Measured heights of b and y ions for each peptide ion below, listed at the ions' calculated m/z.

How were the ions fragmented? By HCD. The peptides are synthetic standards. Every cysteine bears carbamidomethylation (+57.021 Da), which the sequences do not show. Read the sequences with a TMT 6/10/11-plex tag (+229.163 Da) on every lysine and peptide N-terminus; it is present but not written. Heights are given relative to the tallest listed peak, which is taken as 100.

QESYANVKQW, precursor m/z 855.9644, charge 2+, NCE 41
358.229 68 <b1>
487.271 84 <b2>
574.303 56 <b3>
689.890 12 <b8++>
690.414 53 <y3>
737.367 57 <b4>
789.482 16 <y4>
808.404 55 <b5>
903.525 14 <y5>
922.447 100 <b6>
974.562 11 <y6>
1021.515 42 <b7>
1224.657 17 <y8>
1353.700 12 <y9>

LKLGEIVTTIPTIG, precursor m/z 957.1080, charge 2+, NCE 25
189.123 2 <y2>
290.171 1 <y3>
387.224 57 <y4>
500.308 4 <y5>
606.410 7 <b7++>
656.934 11 <b8++>
707.458 61 <b9++>
764.000 100 <b10++>
812.526 2 <b11++>
863.050 15 <b12++>
919.592 9 <b13++>
1112.744 2 <b6>
1211.813 4 <b7>
1312.860 3 <b8>
1413.908 5 <b9>
1526.992 24 <b10>

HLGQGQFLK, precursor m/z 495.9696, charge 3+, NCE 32
184.118 1 <b1++>
240.660 3 <b2++>
245.184 3 <y2++>
269.171 8 <b3++>
318.718 3 <y3++>
333.200 31 <b4++>
361.711 42 <b5++>
367.229 33 <b1>
376.276 100 <y1>
425.740 59 <b6++>
480.313 21 <b2>
489.360 94 <y2>
499.274 12 <b7++>
537.335 25 <b3>
636.428 70 <y3>
665.393 18 <b4>
722.415 20 <b5>
764.487 5 <y4>
821.508 10 <y5>
850.473 15 <b6>
997.542 2 <b7>

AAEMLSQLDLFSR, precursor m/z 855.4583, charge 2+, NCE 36
175.119 25 <y1>
262.151 7 <y2>
301.207 35 <b1>
372.244 21 <b2>
409.219 8 <y3>
501.287 45 <b3>
522.303 100 <y4>
605.318 1 <y10++>
632.328 44 <b4>
637.330 8 <y5>
745.412 40 <b5>
750.414 5 <y6>
832.444 19 <b6>
878.473 5 <y7>
960.502 17 <b7>
965.505 19 <y8>
1073.586 8 <b8>
1078.589 14 <y9>
1188.613 46 <b9>
1209.630 22 <y10>
1301.697 6 <b10>
1338.672 12 <y11>
1409.709 23 <y12>
1448.766 2 <b11>

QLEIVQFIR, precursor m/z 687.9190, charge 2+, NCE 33
175.119 100 <y1>
358.229 100 <b1>
600.355 50 <b3>
713.440 50 <b4>
812.508 50 <b5>
940.567 50 <b6>
1017.609 50 <y8>

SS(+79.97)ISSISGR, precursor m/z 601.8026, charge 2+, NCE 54
175.119 100 <y1>
232.140 24 <y2>
317.202 48 <b1>
319.172 28 <y3>
432.257 10 <y4>
484.201 1 <b2>
519.289 9 <y5>
606.321 10 <y6>
719.405 4 <y7>

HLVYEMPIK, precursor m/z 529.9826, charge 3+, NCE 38
240.660 5 <b2++>
290.194 16 <b3++>
293.710 29 <y3++>
359.230 2 <y4++>
367.229 38 <b1>
371.726 12 <b4++>
376.276 67 <y1>
436.247 15 <b5++>
480.313 53 <b2>
489.360 35 <y2>
579.382 65 <b3>
586.413 100 <y3>
717.453 10 <y4>
742.445 18 <b4>
846.496 3 <y5>
871.488 31 <b5>
1002.528 3 <b6>
1009.559 1 <y6>

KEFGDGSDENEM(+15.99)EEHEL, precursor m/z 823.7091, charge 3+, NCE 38
132.102 1 <y1>
294.218 5 <b1++>
358.739 22 <b2++>
398.203 37 <y3>
432.273 8 <b3++>
460.784 5 <b4++>
518.297 96 <b5++>
527.246 6 <y4>
546.808 11 <b6++>
587.428 9 <b1>
590.324 17 <b7++>
647.838 100 <b8++>
656.289 3 <y5>
712.359 59 <b9++>
716.471 8 <b2>
769.380 77 <b10++>
833.902 75 <b11++>
863.539 4 <b3>
907.419 6 <b12++>
971.941 8 <b13++>
1035.588 8 <b5>
1092.609 2 <b6>
1294.668 6 <b8>
1423.711 3 <b9>

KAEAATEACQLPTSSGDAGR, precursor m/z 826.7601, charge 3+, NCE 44
175.119 41 <y1>
232.140 7 <y2>
238.117 2 <y5++>
294.218 7 <b1++>
303.178 100 <y3>
325.149 1 <y7++>
329.736 7 <b2++>
394.258 53 <b3++>
418.204 3 <y4>
429.776 35 <b4++>
465.295 39 <b5++>
475.226 6 <y5>
515.818 31 <b6++>
562.258 8 <y6>
580.340 45 <b7++>
587.428 27 <b1>
615.858 14 <b8++>
649.290 16 <y7>
658.465 10 <b2>
695.874 2 <b9++>
750.338 14 <y8>
787.508 25 <b3>
847.390 43 <y9>
858.545 18 <b4>
929.582 14 <b5>
960.474 6 <y10>
1030.630 8 <b6>
1088.551 1 <b17++>
1159.672 11 <b7>
1230.709 5 <b8>
1319.601 1 <y13>

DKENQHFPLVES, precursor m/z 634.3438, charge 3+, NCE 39
106.050 6 <y1>
235.092 1 <y2>
334.161 1 <y3>
345.197 7 <b1>
351.731 4 <b2++>
416.252 8 <b3++>
447.245 2 <y4>
473.274 22 <b4++>
537.303 100 <b5++>
544.298 2 <y5>
605.833 54 <b6++>
679.367 11 <b7++>
727.893 1 <b8++>
945.541 2 <b4>
1073.599 5 <b5>

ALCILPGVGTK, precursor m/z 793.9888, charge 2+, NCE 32
301.207 20 <b1>
376.276 10 <y1>
394.247 1 <y6++>
414.291 19 <b2>
477.323 5 <y2>
534.345 19 <y3>
574.322 27 <b3>
633.413 4 <y4>
687.406 40 <b4>
690.435 7 <y5>
787.488 100 <y6>
800.490 61 <b5>
897.543 1 <b6>
900.572 21 <y7>
954.564 3 <b7>
1013.656 6 <y8>
1053.633 6 <b8>
1110.654 1 <b9>
1173.686 8 <y9>
1211.702 1 <b10>
1286.770 5 <y10>

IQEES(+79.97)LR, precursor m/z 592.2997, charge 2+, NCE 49
175.119 100 <y1>
288.203 24 <y2>
343.254 52 <b1>
471.313 51 <b2>
600.355 33 <b3>
729.398 8 <b4>

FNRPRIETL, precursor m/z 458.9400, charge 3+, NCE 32
132.102 88 <y1>
233.150 50 <y2>
324.195 100 <b3++>
377.239 25 <b1>
442.769 38 <y7++>
450.772 25 <b5++>
491.282 25 <b2>
499.791 12 <y8++>
571.835 12 <b7++>
631.377 25 <y5>
728.430 50 <y6>